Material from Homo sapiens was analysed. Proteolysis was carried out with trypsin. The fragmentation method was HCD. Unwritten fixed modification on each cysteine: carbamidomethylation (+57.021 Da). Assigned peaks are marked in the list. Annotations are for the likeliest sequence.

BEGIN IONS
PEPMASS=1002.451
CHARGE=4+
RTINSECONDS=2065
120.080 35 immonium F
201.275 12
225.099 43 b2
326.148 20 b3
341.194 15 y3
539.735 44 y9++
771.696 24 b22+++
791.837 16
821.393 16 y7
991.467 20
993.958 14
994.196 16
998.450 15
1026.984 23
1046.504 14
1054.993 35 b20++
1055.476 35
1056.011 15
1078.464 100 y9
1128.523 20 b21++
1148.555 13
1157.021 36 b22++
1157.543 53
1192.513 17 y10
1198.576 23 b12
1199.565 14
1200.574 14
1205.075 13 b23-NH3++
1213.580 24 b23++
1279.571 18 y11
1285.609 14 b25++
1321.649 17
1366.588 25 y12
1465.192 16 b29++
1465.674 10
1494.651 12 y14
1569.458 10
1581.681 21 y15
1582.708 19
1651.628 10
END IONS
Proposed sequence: SHTAGSLCIGVDPNRNWDAGFGLSGASSNPCSETYHGK
Match confidence: probable
Mods: only the fixed ones
Bond coverage: 15 of 37
Protein: Carboxypeptidase A1 (CPA1, P15085)
Residues: 241-278
Protein's organism: Homo sapiens
Order taken from the database: S1-H2, A4-D12, P13-G20, P30-C31, S32-Y35, H36-K38